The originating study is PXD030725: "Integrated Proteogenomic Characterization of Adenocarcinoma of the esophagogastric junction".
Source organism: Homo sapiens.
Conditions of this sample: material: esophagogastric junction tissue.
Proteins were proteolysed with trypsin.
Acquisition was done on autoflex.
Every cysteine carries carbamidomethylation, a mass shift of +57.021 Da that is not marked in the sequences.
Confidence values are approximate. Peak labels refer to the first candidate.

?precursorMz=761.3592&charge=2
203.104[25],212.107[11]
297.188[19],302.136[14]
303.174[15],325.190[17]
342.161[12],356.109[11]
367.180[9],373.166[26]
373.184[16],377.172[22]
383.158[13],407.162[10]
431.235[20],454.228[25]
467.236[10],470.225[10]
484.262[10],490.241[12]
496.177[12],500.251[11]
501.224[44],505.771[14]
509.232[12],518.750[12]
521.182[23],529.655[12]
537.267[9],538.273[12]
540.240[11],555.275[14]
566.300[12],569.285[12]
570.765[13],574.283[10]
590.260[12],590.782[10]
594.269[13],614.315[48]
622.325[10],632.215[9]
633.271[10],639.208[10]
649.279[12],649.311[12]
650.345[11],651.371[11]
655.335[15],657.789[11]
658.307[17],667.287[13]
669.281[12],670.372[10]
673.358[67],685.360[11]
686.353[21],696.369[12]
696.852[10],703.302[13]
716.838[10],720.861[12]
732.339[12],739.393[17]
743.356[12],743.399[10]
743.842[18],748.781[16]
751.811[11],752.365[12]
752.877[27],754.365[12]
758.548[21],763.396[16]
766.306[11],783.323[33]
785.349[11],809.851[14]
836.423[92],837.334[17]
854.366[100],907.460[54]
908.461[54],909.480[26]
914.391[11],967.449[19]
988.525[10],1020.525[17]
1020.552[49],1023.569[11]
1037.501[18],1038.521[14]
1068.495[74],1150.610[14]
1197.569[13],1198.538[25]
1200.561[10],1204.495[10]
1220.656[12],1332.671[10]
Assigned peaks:
  377.172 y(3)
  540.240 y(4)
  669.281 y(5)
  783.323 y(6)
  854.366 y(7)
  967.449 y(8)
  1068.495 y(9)
  212.107 b(3)
  325.190 b(4)
  454.228 b(5)
  555.275 b(6)
  739.393 b(8)
  766.306 y(6)-NH3
  837.334 y(7)-NH3
  590.260 y(10)-H2O^2
  537.267 b(6)-H2O
  650.345 b(7)-H2O
  836.423 b(9)-NH3
  752.365 precursor-H2O^2
Assignment: (+26)-AGGIETIANEYSDR, probability 85%
Modified residues: an acetaldehyde adduct on the N-terminus | Precursor error: -4.5 ppm | Intensity explained: 28% | Backbone bonds with an ion: 9 of 13 | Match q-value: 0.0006 | Protein: Heat shock 70 kDa protein 4 (HSPA4, P34932) | Position in protein: 20-33 | Observed mass: 1520.704 Da